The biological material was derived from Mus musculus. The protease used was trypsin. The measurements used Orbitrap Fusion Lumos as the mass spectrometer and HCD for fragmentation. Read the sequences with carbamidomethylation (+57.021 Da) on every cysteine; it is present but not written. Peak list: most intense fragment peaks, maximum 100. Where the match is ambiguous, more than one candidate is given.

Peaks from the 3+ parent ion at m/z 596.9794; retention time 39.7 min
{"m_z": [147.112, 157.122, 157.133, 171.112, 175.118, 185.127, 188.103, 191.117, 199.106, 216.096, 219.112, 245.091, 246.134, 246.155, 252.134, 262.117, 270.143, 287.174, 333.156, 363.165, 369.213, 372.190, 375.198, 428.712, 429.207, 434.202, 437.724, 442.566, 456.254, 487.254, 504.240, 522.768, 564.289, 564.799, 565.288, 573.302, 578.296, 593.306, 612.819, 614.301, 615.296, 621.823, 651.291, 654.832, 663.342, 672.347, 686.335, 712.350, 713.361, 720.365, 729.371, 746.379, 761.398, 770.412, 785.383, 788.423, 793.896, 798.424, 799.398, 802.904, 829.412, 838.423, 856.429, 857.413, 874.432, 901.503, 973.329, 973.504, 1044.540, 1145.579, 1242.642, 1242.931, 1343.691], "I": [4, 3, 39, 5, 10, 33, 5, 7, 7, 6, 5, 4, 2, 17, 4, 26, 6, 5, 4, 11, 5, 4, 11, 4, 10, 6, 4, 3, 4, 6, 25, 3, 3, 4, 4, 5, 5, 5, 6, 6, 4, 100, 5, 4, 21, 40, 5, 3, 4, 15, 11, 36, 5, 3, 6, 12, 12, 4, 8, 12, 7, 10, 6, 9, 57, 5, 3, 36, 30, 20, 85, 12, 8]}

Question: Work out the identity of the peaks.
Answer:
175.118 → y1 +R
246.155 → y2 +A
375.198 → y3 +E
188.103 → y3²⁺
504.240 → y4 +E
746.379 → y5 +K[GG]
874.432 → y6 +Q
437.724 → y6²⁺
973.504 → y7 +V
487.254 → y7²⁺
1044.540 → y8 +A
522.768 → y8²⁺
1145.579 → y9 +T
573.302 → y9²⁺
1242.642 → y10 +P
621.823 → y10²⁺
1343.691 → y11 +T
672.347 → y11²⁺
729.371 → y12²⁺ +N
802.904 → y13²⁺ +F
838.423 → y14²⁺ +A
185.127 → b2 +IA
856.429 → y6-H2O
857.413 → y6-NH3
428.712 → y6-H2O²⁺
564.289 → y9-H2O²⁺
612.819 → y10-H2O²⁺
663.342 → y11-H2O²⁺
720.365 → y12-H2O²⁺
793.896 → y13-H2O²⁺
829.412 → y14-H2O²⁺
429.207 → b4-NH3
798.424 → b8-H2O
799.398 → b8-NH3
157.133 → a2
171.112 → internal-AV
191.117 → internal-AF-CO
199.106 → internal-TP
216.096 → internal-NT
219.112 → internal-AF
252.134 → internal-PTA-H2O
262.117 → internal-FN
270.143 → internal-PTA
333.156 → internal-AFN
363.165 → internal-FNT
369.213 → internal-PTAV
434.202 → internal-AFNT

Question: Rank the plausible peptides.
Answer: IAFNTPTAVQK[GG]EEAR [0.99]